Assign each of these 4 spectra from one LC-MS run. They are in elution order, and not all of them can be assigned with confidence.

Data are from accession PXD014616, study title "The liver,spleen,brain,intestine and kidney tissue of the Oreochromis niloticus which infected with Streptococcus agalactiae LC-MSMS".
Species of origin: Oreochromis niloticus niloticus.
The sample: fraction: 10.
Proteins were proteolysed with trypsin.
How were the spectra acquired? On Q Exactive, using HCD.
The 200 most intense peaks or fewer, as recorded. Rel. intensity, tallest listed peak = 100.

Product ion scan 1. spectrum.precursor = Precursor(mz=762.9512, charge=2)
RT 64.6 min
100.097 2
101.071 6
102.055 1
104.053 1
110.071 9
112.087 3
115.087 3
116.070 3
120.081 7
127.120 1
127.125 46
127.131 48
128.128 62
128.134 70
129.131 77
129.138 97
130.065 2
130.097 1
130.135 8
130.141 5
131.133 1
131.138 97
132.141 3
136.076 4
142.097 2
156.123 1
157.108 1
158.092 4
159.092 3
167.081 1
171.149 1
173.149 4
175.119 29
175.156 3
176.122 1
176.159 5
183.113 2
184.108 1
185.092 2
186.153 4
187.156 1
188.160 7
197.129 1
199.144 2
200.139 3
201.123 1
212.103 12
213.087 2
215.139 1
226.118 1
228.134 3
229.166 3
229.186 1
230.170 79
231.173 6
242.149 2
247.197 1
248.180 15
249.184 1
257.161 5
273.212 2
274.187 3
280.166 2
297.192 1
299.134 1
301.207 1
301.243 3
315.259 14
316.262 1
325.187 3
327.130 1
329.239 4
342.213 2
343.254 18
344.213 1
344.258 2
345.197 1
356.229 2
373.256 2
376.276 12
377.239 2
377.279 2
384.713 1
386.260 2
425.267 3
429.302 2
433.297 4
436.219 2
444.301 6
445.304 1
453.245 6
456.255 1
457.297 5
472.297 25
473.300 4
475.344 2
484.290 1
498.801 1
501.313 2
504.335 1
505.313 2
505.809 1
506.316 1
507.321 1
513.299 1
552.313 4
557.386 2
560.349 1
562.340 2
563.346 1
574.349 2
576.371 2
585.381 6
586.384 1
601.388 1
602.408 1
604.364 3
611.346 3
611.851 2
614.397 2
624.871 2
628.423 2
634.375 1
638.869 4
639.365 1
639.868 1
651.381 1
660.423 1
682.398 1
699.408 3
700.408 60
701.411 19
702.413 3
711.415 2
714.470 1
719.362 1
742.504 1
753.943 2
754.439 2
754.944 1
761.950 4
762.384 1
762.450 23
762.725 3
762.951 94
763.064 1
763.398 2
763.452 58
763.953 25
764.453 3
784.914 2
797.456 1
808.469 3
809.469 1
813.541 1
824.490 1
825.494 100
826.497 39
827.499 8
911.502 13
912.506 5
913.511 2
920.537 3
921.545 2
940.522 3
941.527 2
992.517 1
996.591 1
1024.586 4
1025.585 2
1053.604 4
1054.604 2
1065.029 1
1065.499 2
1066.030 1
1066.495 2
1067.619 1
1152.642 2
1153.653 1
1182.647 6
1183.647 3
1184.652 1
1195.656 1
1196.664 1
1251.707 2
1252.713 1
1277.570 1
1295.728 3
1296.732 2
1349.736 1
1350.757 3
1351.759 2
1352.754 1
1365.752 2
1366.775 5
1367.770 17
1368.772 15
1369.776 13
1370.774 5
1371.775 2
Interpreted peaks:
376.28 → y1
475.34 → y2
920.54 → y6
1067.62 → y7
329.24 → b1
386.26 → b2
457.30 → b3
604.36 → b4
301.24 → a1
429.30 → a3
576.37 → a4
753.94 → precursor-NH3(2+)
762.45 → precursor(2+)
120.08 → Imm-F
230.17 → intact tag
127.12 → reporter ion
127.13 → reporter ion
127.13 → reporter ion
128.13 → reporter ion
128.13 → reporter ion
129.13 → reporter ion
129.14 → reporter ion
130.14 → reporter ion
130.14 → reporter ion
131.13 → reporter ion
131.14 → reporter ion
132.14 → reporter ion isotope
231.17 → intact tag isotope
377.28 → y1 isotope
754.44 → precursor-NH3(2+) isotope
754.94 → precursor-NH3(2+) 2nd isotope
762.95 → precursor(2+) isotope
763.45 → precursor(2+) 2nd isotope
763.95 → precursor(2+) 3rd isotope
921.55 → y6 isotope
Top candidate: (+229.16)-VGAFPSNFVK(+229.16) isolated at M+1 - 0.50

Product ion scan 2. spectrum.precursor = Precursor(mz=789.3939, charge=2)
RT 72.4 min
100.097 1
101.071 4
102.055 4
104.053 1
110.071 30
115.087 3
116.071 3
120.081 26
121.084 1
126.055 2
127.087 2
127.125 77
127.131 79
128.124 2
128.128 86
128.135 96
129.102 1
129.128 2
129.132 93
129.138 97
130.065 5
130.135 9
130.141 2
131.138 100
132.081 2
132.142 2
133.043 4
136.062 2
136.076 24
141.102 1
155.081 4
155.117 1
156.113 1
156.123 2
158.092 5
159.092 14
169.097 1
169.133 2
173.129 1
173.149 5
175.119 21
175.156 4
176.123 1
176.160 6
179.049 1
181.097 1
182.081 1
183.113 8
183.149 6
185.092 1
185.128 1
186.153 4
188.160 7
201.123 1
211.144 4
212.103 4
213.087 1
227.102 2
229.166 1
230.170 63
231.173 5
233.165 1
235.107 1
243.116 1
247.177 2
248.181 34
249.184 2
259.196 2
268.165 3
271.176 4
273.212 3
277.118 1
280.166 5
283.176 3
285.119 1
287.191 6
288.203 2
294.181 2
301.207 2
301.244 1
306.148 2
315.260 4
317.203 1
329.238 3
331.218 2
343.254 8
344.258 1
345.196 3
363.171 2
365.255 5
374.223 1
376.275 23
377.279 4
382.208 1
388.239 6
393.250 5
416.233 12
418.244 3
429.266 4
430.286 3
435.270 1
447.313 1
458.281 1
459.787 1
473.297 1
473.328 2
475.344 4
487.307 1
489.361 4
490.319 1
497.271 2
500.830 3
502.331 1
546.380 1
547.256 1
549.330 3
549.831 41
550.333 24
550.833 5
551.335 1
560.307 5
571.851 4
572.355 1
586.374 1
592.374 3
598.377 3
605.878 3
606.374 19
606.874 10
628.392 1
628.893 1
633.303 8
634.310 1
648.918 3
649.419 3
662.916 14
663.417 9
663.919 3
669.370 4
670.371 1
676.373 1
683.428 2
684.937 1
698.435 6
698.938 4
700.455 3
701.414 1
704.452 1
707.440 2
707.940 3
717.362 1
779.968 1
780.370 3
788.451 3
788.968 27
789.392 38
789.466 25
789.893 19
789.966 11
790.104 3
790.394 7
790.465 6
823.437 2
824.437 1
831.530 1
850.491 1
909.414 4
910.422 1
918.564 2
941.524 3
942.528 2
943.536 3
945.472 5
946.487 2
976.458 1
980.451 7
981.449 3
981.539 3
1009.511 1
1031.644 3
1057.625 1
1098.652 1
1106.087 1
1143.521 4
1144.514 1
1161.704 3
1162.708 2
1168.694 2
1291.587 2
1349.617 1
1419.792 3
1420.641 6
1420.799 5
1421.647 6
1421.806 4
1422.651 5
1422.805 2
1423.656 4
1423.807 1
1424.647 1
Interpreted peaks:
175.12 → y1
288.20 → y2
435.27 → y3
669.37 → y5
1291.59 → y11
287.19 → b1
374.22 → b2
633.30 → b5
780.37 → b6
909.41 → b7
980.45 → b8
1143.52 → b9
158.09 → y1-NH3
271.18 → y2-NH3
418.24 → y3-NH3
259.20 → a1
789.39 → precursor(2+)
102.06 → Imm-E
120.08 → Imm-F
136.08 → Imm-Y
230.17 → intact tag
127.13 → reporter ion
127.13 → reporter ion
128.12 → reporter ion
128.13 → reporter ion
128.14 → reporter ion
129.13 → reporter ion
129.13 → reporter ion
129.14 → reporter ion
130.14 → reporter ion
130.14 → reporter ion
131.14 → reporter ion
121.08 → Imm-F isotope
132.14 → reporter ion isotope
176.12 → y1 isotope
231.17 → intact tag isotope
634.31 → b5 isotope
670.37 → y5 isotope
789.89 → precursor(2+) isotope
790.39 → precursor(2+) 2nd isotope
910.42 → b7 isotope
981.45 → b8 isotope
1144.51 → b9 isotope
Top candidate: (+229.16)-GSGSDFEAYFIR - 0.90
PTMs: a TMT 6/10/11-plex tag on the N-terminus | Monoisotopic mass: 1576.7725 Da | Share of listed intensity explained: 58% | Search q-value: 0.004 | Termini: one end was not made by the enzyme

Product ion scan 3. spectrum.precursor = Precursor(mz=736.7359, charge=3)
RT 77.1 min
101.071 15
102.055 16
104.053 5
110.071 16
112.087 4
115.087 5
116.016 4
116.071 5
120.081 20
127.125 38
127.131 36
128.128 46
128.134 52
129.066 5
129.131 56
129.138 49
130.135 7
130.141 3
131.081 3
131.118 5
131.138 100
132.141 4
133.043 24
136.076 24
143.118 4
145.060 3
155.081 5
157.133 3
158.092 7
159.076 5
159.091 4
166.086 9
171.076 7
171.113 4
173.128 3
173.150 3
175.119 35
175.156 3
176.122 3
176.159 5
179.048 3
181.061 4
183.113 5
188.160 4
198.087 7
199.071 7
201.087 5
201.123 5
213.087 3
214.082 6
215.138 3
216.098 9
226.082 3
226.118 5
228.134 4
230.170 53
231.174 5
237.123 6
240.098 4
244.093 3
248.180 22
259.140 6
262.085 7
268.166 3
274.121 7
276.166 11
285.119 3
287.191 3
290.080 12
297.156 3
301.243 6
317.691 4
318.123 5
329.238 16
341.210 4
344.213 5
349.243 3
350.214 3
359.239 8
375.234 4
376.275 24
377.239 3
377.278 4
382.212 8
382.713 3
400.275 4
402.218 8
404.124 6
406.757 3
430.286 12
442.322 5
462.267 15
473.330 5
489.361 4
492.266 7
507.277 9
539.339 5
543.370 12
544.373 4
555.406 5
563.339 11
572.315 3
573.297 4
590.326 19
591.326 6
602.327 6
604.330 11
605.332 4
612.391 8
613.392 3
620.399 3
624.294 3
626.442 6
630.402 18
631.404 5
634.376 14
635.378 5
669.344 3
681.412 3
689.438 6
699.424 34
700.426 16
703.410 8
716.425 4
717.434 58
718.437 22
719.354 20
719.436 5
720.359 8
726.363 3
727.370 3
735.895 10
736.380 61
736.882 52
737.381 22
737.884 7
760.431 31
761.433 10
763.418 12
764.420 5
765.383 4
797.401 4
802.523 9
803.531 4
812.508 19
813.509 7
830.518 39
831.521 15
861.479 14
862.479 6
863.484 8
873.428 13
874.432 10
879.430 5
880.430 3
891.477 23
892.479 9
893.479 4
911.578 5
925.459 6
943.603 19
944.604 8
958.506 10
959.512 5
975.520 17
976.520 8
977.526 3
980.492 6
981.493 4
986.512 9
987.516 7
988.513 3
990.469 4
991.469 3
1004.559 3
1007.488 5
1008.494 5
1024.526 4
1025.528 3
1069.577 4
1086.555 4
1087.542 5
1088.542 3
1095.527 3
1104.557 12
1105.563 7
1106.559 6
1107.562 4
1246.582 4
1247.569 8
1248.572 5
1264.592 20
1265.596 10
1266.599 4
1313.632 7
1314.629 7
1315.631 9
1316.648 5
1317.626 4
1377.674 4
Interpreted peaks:
175.12 → y1
276.17 → y2
375.23 → y3
462.27 → y4
590.33 → y5
703.41 → y6
760.43 → y7
861.48 → y8
975.52 → y9
1104.56 → y10
1264.59 → y11
1377.67 → y12
329.24 → b1
430.29 → b2
543.37 → b3
630.40 → b4
717.43 → b5
830.52 → b6
943.60 → b7
158.09 → y1-NH3
259.14 → y2-NH3
572.32 → y5-H2O
573.30 → y5-NH3
1086.56 → y10-H2O
1087.54 → y10-NH3
1246.58 → y11-H2O
1247.57 → y11-NH3
612.39 → b4-H2O
699.42 → b5-H2O
812.51 → b6-H2O
301.24 → a1
689.44 → a5
802.52 → a6
131.08 → int TG-CO
143.12 → int GI-CO
159.08 → int TG
171.11 → int GI
173.13 → int LS-CO
183.11 → int LS-H2O
198.09 → int NT-H2O
201.12 → int LS
215.14 → int TL
216.10 → int NT
226.08 → int EN-H2O
244.09 → int EN
262.09 → int C(+57.02)E-CO
274.12 → int IC(+57.02)
290.08 → int C(+57.02)E
404.12 → int C(+57.02)EN
101.07 → Imm-Q
102.06 → Imm-E
112.09 → Imm-R-NH3
133.04 → Imm-C(cam)
230.17 → intact tag
127.13 → reporter ion
127.13 → reporter ion
128.13 → reporter ion
128.13 → reporter ion
129.13 → reporter ion
129.14 → reporter ion
130.14 → reporter ion
130.14 → reporter ion
131.14 → reporter ion
132.14 → reporter ion isotope
176.12 → y1 isotope
231.17 → intact tag isotope
544.37 → b3 isotope
591.33 → y5 isotope
613.39 → b4-H2O isotope
631.40 → b4 isotope
700.43 → b5-H2O isotope
718.44 → b5 isotope
719.44 → b5 2nd isotope
761.43 → y7 isotope
803.53 → a6 isotope
813.51 → b6-H2O isotope
831.52 → b6 isotope
862.48 → y8 isotope
944.60 → b7 isotope
976.52 → y9 isotope
977.53 → y9 2nd isotope
1088.54 → y10-NH3 isotope
1105.56 → y10 isotope
1106.56 → y10 2nd isotope
1107.56 → y10 3rd isotope
1248.57 → y11-NH3 isotope
1265.60 → y11 isotope
1266.60 → y11 2nd isotope
Top candidate: (+229.16)-VTLSSIIC(+57.02)ENTGIQSVTR isolated at M+1 - 0.99
PTMs: a TMT 6/10/11-plex tag on the N-terminus and carbamidomethylation on C8 | Monoisotopic mass: 2206.1830 Da | Share of listed intensity explained: 60% | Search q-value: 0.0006

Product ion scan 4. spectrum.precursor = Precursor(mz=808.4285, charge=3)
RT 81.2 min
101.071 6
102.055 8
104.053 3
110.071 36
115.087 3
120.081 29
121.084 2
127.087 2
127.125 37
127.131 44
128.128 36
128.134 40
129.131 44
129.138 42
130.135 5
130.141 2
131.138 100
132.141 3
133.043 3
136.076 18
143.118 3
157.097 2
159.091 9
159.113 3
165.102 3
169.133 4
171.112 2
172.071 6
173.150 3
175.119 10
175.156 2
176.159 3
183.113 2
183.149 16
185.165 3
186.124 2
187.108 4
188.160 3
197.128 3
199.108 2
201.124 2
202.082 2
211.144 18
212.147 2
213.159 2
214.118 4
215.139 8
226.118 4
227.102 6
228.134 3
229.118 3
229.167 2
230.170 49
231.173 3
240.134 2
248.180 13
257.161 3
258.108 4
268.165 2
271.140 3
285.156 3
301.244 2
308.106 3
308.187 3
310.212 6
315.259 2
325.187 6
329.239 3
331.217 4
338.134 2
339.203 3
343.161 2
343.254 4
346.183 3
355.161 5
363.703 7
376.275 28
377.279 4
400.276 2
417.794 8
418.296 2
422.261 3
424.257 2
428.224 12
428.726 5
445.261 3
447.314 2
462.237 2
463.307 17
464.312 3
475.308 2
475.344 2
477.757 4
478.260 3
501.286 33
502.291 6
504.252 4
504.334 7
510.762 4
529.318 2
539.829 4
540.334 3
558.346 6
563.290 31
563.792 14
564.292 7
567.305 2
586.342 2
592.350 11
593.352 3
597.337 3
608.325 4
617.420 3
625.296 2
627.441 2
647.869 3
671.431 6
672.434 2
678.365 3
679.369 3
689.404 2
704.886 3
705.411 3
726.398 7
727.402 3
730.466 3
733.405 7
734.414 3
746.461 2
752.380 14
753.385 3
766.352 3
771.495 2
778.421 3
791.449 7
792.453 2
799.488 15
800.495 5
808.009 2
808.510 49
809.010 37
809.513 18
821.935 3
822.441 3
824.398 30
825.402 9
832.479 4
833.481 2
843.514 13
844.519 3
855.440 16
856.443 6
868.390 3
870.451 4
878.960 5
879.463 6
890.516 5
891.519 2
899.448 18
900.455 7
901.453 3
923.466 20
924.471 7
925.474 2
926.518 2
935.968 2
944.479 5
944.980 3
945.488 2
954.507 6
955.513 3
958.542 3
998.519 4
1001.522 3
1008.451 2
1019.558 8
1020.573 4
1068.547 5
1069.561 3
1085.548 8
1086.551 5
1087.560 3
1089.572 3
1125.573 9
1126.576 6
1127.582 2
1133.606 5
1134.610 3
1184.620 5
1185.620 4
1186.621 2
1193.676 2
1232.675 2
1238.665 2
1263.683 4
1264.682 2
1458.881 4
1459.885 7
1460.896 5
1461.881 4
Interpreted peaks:
376.28 → y1
463.31 → y2
592.35 → y3
752.38 → y4
899.45 → y5
998.52 → y6
1085.55 → y7
1184.62 → y8
329.24 → b1
501.29 → b3
726.40 → b5
855.44 → b6
954.51 → b7
1068.55 → b8
1125.57 → b9
1238.67 → b10
301.24 → a1
926.52 → a7
271.14 → int VNG
285.16 → int NGI
343.16 → int EVN
355.16 → int PQE
625.30 → int PQEVNG
101.07 → Imm-Q
102.06 → Imm-E
120.08 → Imm-F
133.04 → Imm-C(cam)
230.17 → intact tag
127.13 → reporter ion
127.13 → reporter ion
128.13 → reporter ion
128.13 → reporter ion
129.13 → reporter ion
129.14 → reporter ion
130.14 → reporter ion
130.14 → reporter ion
131.14 → reporter ion
121.08 → Imm-F isotope
132.14 → reporter ion isotope
231.17 → intact tag isotope
377.28 → y1 isotope
464.31 → y2 isotope
502.29 → b3 isotope
593.35 → y3 isotope
727.40 → b5 isotope
753.39 → y4 isotope
856.44 → b6 isotope
900.46 → y5 isotope
901.45 → y5 2nd isotope
955.51 → b7 isotope
1086.55 → y7 isotope
1087.56 → y7 2nd isotope
1126.58 → b9 isotope
1127.58 → b9 2nd isotope
1185.62 → y8 isotope
1186.62 → y8 2nd isotope
Top candidate: (+229.16)-VGDPQEVNGIVSVFC(+57.02)ESK(+229.16) isolated at M+1 - 0.99
PTMs: a TMT 6/10/11-plex tag on the N-terminus, carbamidomethylation on C15 and a TMT 6/10/11-plex tag on K18 | Monoisotopic mass: 2421.2616 Da | Share of listed intensity explained: 48% | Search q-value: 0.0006